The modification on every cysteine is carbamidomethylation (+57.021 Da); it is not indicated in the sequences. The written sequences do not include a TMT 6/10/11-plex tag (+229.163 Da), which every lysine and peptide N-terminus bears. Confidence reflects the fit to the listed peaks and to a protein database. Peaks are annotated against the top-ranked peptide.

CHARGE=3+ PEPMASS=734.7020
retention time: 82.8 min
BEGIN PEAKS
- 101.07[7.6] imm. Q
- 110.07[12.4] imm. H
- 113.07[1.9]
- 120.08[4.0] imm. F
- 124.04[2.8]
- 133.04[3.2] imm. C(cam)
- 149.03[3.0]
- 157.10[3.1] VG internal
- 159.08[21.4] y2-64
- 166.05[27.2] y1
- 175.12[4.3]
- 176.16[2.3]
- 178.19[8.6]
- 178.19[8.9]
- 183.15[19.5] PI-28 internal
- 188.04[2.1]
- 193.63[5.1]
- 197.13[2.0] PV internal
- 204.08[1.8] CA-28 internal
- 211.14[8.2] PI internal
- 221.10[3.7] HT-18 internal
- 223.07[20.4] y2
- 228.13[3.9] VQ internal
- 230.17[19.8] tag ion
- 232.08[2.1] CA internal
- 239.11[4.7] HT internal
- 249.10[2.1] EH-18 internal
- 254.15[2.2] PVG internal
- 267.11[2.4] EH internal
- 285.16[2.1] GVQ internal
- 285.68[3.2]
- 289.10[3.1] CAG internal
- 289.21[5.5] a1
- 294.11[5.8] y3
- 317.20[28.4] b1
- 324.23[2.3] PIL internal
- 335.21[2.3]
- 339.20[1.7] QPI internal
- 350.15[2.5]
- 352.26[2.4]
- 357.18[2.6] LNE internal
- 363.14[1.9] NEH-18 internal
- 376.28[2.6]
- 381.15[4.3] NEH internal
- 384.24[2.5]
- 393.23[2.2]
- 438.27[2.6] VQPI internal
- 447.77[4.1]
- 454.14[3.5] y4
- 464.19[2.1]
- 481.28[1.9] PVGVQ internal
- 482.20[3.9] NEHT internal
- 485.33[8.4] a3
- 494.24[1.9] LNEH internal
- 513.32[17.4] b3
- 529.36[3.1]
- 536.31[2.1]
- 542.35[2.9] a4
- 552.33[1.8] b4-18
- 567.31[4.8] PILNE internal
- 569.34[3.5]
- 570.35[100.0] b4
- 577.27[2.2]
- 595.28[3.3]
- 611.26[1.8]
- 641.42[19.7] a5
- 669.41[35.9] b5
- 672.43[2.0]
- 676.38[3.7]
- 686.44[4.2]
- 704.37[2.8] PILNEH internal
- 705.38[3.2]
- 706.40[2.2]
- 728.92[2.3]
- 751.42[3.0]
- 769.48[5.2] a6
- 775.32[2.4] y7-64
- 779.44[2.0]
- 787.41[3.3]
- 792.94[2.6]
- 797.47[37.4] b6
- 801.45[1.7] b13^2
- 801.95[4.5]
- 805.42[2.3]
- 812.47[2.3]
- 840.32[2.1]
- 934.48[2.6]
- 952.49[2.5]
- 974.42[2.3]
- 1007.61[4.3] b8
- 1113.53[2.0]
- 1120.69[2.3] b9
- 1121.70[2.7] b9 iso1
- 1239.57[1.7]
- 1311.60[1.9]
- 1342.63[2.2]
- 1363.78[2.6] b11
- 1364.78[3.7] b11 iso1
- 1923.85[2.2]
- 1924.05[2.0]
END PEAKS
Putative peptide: SPVGVQPILNEHTFCAGM(+15.99), 0.99
Mods: oxidation on M18; Elemental formula: C93[13C]4H153N24[15N]O29S2; Theoretical neutral mass: 2201.0812 Da; Error: +1.3 ppm; Intensity explained: 78%; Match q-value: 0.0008; From protein: Haptoglobin (HP, P00738); Position in protein: 326-343; Protein's organism: Homo sapiens

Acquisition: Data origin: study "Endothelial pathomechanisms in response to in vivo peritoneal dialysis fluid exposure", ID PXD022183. The sample material stems from Homo sapiens. The proteins underwent trypsin digestion. MS2 spectra: HCD, acquired on Q Exactive.